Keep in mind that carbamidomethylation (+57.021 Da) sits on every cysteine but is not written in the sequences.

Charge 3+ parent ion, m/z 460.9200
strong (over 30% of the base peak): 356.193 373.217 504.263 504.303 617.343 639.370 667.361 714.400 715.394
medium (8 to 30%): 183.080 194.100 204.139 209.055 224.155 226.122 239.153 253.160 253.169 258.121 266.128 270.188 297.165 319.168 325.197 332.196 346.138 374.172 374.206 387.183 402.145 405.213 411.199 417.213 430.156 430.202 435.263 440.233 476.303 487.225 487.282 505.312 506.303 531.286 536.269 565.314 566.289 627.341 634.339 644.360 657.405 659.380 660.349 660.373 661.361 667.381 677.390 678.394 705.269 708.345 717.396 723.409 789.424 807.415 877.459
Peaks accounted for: 253.169 -> b2-NH3, 270.188 -> b2, 356.193 -> y3-NH3, 373.217 -> y3, 374.206 -> b6-NH3^2, 487.225 -> y4-NH3, 487.282 -> b4-NH3, 504.263 -> y4, 504.303 -> b4, 617.343 -> y5, 634.339 -> y10^2, 639.370 -> a5, 667.361 -> b5, 714.400 -> y6, 877.459 -> y7
Putative peptide: LRPHYPLMPTR
Conf.: very strong
PTMs: none
Elemental formula: C63H101N19O14S
Share of listed intensity explained: 52%
Cleavages seen: 7 of 10
Neutral mass: 1379.738 Da

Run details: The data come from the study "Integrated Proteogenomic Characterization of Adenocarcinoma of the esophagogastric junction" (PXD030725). Organism(s): Homo sapiens. The peptides result from digestion with trypsin. Measurements were performed with autoflex as the instrument.